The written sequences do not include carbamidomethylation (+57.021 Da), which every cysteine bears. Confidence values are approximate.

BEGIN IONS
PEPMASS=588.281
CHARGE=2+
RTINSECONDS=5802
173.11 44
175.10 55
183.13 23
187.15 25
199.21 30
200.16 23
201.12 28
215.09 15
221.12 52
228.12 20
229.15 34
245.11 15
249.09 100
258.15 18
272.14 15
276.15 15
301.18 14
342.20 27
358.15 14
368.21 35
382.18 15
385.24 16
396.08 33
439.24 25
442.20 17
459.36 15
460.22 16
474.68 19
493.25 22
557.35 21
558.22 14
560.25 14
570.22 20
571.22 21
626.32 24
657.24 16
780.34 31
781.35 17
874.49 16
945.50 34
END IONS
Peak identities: [(276.15, "y2 +EK"), (439.24, "y3 +Y"), (342.20, "y5 2+ +MI"), (780.34, "y6 +P"), (249.09, "b2 +[Gln->pyro-Glu]-QH"), (396.08, "b3 +F"), (493.25, "b4 +P"), (258.15, "y2-H2O"), (221.12, "a2"), (368.21, "a3"), (781.35, "y6 M+1")]
Candidate: [Gln->pyro-Glu]-QHFPMIYEK 98%
Modifications: cyclisation to pyroglutamate on the N-terminus
Elemental formula: C56H78N12O14S
Calculated monoisotopic mass: 1174.5481 Da
Backbone bonds with an ion: 5 of 8
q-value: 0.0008

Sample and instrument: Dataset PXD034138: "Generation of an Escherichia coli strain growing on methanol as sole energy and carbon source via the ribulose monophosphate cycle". In terms of species, the sample is from Escherichia coli. Sample details: material: cells. Digestion protease: trypsin. The experiment used Orbitrap Fusion Lumos as its mass spectrometer. Fragment masses are of low resolution, good to about 0.5 m/z.